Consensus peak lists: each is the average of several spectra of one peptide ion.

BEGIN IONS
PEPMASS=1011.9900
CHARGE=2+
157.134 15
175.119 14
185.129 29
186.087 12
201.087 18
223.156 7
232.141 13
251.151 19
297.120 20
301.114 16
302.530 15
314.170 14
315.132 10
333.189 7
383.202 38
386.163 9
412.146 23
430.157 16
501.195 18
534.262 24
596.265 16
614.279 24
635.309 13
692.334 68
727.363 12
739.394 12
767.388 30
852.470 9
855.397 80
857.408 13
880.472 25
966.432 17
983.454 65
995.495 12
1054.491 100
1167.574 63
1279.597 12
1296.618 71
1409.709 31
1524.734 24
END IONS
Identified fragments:
175.119 → y1
232.141 → y2
333.189 → y3
534.262 → y5
635.309 → y6
692.334 → y7
855.397 → y8
983.454 → y9
1054.491 → y10
1167.574 → y11
1296.618 → y12
1409.709 → y13
1524.734 → y14
185.129 → b2
314.170 → b3
614.279 → b6
727.363 → b7
966.432 → y9-NH3
1279.597 → y12-NH3
596.265 → b6-H2O
157.134 → a2
186.087 → int GQ
201.087 → int AE
297.120 → int EGQ-H2O
301.114 → int GQD
315.132 → int EGQ
386.163 → int AEGQ
430.157 → int EGQD
Proposed sequence: IAEGQDIELAQYGTSNTGR
ID confidence: 99%
Cleavages seen: 15 of 18
Protein's organism: Escherichia coli
Stretches of unproven order: I1-A2, G4-Q5, S15-N16

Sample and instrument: Source organism: Escherichia coli. The method of fragmentation was HCD.